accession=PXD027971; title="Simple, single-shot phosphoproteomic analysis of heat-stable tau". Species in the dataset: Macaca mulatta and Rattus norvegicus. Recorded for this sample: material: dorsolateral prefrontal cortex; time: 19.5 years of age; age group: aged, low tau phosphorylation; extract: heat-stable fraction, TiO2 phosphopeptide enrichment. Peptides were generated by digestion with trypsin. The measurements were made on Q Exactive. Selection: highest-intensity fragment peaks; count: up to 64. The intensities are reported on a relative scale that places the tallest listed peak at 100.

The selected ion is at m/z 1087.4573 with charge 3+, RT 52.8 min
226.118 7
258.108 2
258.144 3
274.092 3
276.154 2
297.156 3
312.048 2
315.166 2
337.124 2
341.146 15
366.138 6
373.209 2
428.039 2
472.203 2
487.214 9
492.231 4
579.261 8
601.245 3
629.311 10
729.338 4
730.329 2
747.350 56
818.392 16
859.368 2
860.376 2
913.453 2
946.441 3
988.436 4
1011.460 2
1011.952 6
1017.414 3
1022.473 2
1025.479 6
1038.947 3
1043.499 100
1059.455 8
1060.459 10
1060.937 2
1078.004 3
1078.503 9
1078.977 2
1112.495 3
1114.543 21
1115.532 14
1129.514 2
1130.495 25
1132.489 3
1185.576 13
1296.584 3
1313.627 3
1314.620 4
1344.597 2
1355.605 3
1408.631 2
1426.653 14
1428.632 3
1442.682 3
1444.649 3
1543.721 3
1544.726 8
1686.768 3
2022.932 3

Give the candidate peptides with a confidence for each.
AGET[Phospho]PS[Phospho]EEKKGEGDAATEQAAPQAPASSEEK
Match confidence: 90%
Alternative assignments: AGET[Phospho]PSEEKKGEGDAAT[Phospho]EQAAPQAPASSEEK (prob. 5%)

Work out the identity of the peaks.
226.118: int PQ | 258.108: b3 | 258.144: y2-H2O | 276.154: y2 | 297.156: int APQ | 315.166: int KGE | 341.146: b4-H3PO4 | 472.203: int PASSE | 492.231: y4 | 579.261: y5 | 601.245: int PASSEE | 729.338: y7-H2O | 730.329: y7-NH3 | 747.350: y7 | 818.392: y8 | 946.441: y9 | 1022.473: y21²⁺ | 1025.479: y10-H2O | 1043.499: y10 | 1060.459: b21-H3PO4²⁺ | 1078.004: y22-NH3²⁺ | 1114.543: y11 | 1185.576: y12 | 1296.584: y13-NH3 | 1313.627: y13 | 1314.620: y13+i | 1442.682: y14 | 1543.721: y15